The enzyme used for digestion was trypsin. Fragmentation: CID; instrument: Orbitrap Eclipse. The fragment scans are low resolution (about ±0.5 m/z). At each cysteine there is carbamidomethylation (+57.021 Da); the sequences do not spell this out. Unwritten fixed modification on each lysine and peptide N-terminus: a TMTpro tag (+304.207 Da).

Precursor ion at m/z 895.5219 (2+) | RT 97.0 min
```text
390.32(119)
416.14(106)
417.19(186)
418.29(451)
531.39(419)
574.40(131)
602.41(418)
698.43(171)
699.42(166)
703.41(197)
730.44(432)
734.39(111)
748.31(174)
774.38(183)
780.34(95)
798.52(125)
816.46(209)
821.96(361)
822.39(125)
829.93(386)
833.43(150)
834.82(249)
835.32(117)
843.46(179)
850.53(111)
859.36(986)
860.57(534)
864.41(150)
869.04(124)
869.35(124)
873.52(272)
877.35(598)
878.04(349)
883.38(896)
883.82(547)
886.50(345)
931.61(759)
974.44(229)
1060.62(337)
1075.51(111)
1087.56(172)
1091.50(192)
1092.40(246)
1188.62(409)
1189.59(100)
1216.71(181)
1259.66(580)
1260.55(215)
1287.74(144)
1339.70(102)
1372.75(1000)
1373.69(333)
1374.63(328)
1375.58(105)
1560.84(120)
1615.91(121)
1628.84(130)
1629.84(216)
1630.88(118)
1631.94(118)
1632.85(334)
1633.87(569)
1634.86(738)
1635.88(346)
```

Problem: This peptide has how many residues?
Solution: It has 14 residues.

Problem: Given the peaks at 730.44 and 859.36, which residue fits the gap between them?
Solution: The gap comes to 128.92. The residue that fits is glutamate (E), residue mass 129.04.

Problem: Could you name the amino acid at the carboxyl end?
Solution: The residue is arginine (R).

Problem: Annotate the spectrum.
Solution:
a1 390.32
b1 418.29
b2 531.39
a3 or y5 574.40
b3 602.41
b4 703.41
y7 730.44
b5-H2O 798.52
b5 816.46
y8 859.36
precursor-H2O++ 886.50
b6 931.61
y9 974.44
b7 1060.62
y10 1087.56
y11 1188.62
y11 isotope 1189.59
b9 1216.71
y12 1259.66
y12 isotope 1260.55
b10 1287.74
y13 1372.75
y13 isotope 1373.69
b13 1615.91

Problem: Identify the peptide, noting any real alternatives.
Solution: LLATLDEGVATLNR, 99%

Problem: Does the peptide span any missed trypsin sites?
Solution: No site was missed.

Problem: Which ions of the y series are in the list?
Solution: y7, y8, y9, y10, y11, y12 and y13.

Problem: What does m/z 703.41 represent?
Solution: Peak m/z 703.41 -> b4: the first 4 residues (LLAT), charge 1+.

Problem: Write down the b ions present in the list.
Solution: b1, b2, b3, b4, b5, b6, b7, b9, b10 and b13.